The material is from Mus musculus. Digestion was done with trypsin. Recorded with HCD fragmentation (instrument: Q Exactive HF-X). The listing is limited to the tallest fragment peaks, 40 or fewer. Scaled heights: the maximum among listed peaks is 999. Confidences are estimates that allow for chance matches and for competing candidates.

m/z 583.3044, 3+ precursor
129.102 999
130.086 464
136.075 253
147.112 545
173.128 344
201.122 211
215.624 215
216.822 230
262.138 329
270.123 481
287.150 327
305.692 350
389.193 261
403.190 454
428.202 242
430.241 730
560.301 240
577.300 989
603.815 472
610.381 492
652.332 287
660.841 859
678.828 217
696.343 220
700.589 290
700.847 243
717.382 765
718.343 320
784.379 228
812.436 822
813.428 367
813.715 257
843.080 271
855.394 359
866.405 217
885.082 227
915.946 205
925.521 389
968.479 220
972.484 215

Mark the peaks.
y1 +K: 147.112
y5: 610.381
y5^2: 305.692
y7 +SD: 812.436
y8 +I: 925.521
y10^2 +GH: 560.301
y11^2 +S: 603.815
y12^2 +N: 660.841
y13^2 +L: 717.382
y1-18: 129.102
y1-17: 130.086
y2-17: 201.122
y12-17^2: 652.332
b7-18^2: 403.190
a2: 287.150
precursor-18^3: 577.300

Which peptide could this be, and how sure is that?
QWLNSGHISDVRHAK
Posterior probability: 0.99

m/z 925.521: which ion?
m/z 925.521: y8, the last 8 residues (ISDVRHAK), charge 1+.

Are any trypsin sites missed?
Missed after R12; count 1.

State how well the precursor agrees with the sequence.
Referenced to the computed m/z of 583.3044, the error is 0.0 ppm.